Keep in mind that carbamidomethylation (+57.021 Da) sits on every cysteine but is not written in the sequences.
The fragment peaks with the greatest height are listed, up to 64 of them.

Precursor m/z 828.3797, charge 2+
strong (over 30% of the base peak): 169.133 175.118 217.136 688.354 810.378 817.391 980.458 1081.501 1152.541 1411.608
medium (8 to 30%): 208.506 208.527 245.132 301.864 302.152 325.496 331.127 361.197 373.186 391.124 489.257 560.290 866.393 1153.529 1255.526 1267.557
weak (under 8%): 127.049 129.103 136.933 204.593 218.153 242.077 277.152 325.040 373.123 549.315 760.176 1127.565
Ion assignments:
mz,ion
175.118,y1 +R
361.197,y2 +W
489.257,y3 +Q
560.290,y4 +A
688.354,y5 +Q
817.391,y6 +E
980.458,y7 +Y
1081.501,y8 +T
1152.541,y9 +A
1267.557,y10 +D
1411.608,y12 +GS
245.132,b2 +LM
302.152,b3 +G
217.136,a2
391.124,internal MGSD
Ranking:
- LMGSDATYEQAQWR | secure, 99%
Mods: none
Chemical formula: C71H106N20O24S
Monoisotopic mass: 1654.7410 Da
Error: +2.3 ppm
Bonds covered: 12 of 13

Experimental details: The digesting enzyme was trypsin. Acquired on Q Exactive with HCD.